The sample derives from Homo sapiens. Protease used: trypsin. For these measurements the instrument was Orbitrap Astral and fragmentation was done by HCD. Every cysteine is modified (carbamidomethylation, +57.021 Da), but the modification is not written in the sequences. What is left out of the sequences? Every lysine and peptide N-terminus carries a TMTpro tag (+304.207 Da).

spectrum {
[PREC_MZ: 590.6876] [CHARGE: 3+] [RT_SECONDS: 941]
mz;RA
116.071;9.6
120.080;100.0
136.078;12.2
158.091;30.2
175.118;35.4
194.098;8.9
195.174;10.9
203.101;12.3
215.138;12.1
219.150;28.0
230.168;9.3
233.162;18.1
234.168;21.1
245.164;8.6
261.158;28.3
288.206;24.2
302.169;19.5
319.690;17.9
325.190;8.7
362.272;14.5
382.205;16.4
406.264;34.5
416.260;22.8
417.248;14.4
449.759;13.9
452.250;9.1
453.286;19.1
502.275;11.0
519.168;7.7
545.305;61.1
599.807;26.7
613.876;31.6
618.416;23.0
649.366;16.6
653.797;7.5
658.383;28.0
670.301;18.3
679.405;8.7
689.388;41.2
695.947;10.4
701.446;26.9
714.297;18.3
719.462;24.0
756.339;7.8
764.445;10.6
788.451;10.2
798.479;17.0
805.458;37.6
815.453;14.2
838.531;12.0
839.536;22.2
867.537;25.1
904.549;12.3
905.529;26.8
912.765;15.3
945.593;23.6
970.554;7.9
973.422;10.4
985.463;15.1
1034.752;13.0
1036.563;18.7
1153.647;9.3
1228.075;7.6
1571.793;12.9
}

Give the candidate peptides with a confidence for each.
TVLTFVFLEQLR (confident, 99%)

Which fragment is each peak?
{"F immonium": 120.08, "y1-NH3": 158.09, "y1": 175.12, "y2": 288.21, "b1": 406.26, "y3": 416.26, "y4": 545.31, "b3": 618.42, "y5": 658.38, "b4-H2O": 701.45, "b4": 719.46, "y6": 805.46}

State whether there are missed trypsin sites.
None were missed.

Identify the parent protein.
Mitochondrial dicarboxylate carrier (SLC25A10, Q9UBX3), residues 267 to 278.

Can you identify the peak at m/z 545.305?
The peak at m/z 545.305 comes from y4, that is, the last 4 residues (EQLR), charge 1+.